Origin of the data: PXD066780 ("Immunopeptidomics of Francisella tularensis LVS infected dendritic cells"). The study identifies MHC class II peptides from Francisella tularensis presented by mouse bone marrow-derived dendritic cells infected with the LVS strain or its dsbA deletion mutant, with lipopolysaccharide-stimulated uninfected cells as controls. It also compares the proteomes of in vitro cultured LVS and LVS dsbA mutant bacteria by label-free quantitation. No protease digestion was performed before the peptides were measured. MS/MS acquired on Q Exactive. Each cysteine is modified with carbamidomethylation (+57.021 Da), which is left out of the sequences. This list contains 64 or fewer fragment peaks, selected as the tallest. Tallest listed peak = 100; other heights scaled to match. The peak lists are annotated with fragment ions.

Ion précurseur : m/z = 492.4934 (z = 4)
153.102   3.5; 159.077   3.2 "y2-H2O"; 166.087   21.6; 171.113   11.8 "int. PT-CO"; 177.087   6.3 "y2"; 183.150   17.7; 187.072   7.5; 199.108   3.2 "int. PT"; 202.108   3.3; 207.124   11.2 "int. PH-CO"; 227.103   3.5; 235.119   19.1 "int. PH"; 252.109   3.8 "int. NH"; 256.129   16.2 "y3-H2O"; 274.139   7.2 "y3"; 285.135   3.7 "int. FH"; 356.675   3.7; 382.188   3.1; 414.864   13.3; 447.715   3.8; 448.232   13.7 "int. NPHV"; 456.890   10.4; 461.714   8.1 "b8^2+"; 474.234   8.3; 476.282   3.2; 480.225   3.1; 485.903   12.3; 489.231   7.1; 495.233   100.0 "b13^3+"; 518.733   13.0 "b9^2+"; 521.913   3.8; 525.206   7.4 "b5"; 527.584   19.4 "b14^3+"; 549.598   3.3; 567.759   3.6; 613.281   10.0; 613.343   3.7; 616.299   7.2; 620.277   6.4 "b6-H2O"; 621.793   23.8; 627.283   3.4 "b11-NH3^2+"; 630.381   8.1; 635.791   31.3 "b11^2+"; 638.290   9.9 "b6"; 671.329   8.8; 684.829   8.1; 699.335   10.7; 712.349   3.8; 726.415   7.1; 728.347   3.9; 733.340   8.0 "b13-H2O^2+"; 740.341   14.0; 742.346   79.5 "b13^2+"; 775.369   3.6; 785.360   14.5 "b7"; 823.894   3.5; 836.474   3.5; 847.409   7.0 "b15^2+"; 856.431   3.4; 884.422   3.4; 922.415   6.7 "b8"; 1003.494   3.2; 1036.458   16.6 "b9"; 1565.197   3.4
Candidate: DGNHTLFHNPHVNPLPTG
Chance of being right: 99%
Molecular formula: C87H127N27O26
Theoretical neutral mass: 1965.9446 Da
Precursor mass error: -0.0 ppm
Matched intensity: 62%
Bond coverage: 10 of 17
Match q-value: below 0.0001
Order taken from the database: D1-T5, P10-H11, V12-N13, T17-G18